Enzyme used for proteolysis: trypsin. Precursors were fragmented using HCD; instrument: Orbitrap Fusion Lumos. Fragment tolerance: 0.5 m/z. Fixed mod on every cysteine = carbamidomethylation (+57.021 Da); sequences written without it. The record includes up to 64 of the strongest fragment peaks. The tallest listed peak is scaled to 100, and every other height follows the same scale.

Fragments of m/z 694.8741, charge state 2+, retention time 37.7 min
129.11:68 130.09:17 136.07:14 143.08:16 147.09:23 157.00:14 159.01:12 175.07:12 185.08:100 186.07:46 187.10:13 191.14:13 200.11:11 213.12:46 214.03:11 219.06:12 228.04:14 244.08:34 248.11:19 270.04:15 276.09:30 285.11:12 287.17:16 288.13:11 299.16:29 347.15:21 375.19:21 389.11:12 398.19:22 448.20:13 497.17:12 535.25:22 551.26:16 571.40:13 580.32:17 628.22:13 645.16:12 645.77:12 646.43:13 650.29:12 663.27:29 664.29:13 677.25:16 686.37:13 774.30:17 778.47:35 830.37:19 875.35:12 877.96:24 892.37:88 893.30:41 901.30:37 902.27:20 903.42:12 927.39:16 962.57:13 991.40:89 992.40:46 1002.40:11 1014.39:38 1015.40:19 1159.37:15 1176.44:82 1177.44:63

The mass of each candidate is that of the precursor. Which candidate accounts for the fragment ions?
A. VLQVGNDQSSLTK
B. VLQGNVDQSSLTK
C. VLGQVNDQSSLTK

C

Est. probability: 0.99
Fragment annotation: 185.08 [a2], 991.40 [y9], 892.37 [y8], 1176.44 [y11], 129.11 [y1-H2O], 1177.44 [y11 iso1], 992.40 [y9 iso1], 213.12 [b2], 893.30 [y8 iso1], 778.47 [y7], 663.27 [y6], 147.09 [y1], 398.19 [b4], 535.25 [y5], 248.11 [y2], 270.04 [b3], 664.29 [y6 iso1], 448.20 [y4], 875.35 [y8-NH3], 497.17 [b5]